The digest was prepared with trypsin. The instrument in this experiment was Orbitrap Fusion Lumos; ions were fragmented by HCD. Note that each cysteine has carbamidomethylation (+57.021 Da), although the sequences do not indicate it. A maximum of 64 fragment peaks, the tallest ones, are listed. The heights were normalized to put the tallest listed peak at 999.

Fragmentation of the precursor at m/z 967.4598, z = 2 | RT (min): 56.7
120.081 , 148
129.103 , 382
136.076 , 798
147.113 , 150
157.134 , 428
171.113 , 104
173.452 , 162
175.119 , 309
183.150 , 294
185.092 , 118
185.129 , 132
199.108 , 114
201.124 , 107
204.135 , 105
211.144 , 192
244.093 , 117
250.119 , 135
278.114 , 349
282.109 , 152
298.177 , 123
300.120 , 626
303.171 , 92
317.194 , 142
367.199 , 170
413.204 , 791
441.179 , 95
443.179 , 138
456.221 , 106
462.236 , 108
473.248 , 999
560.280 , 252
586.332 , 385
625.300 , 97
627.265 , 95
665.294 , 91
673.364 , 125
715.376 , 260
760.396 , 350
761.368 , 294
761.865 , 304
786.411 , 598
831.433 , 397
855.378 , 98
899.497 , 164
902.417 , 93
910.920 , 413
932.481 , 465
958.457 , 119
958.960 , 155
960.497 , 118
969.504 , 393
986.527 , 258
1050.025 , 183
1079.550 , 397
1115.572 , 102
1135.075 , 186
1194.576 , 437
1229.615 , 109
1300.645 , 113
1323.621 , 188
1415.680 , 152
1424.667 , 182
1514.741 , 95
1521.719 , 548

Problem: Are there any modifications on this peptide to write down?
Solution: No modification to report.

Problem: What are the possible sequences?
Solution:
1. LPSDPTEDFTASINEAAR | very strong, 99%

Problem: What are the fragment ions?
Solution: {"120.081": "imm. F", "171.113": "internal PT-CO", "175.119": "y_1", "183.150": "a_2", "185.092": "internal PS", "199.108": "internal PT", "201.124": "internal SI", "211.144": "b_2", "244.093": "internal NE", "282.109": "internal PSD-H2O", "298.177": "b_3", "300.120": "internal PSD", "317.194": "y_3", "413.204": "b_4", "443.179": "internal DPTE", "560.280": "y_5", "627.265": "internal PSDPTE", "673.364": "y_6", "760.396": "y_7", "761.368": "y_14^2+", "761.865": "y_14^2+ 13C", "831.433": "y_8", "855.378": "b_8", "910.920": "y_17^2+", "932.481": "y_9", "958.457": "precursor-H2O^2+", "958.960": "precursor-H2O^2+ 13C", "1079.550": "y_10", "1194.576": "y_11", "1323.621": "y_12", "1424.667": "y_13", "1521.719": "y_14"}

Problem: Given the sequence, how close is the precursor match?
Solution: We calculate m/z 967.4605, so the error is -0.8 ppm.

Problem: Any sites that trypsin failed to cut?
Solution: The peptide contains none.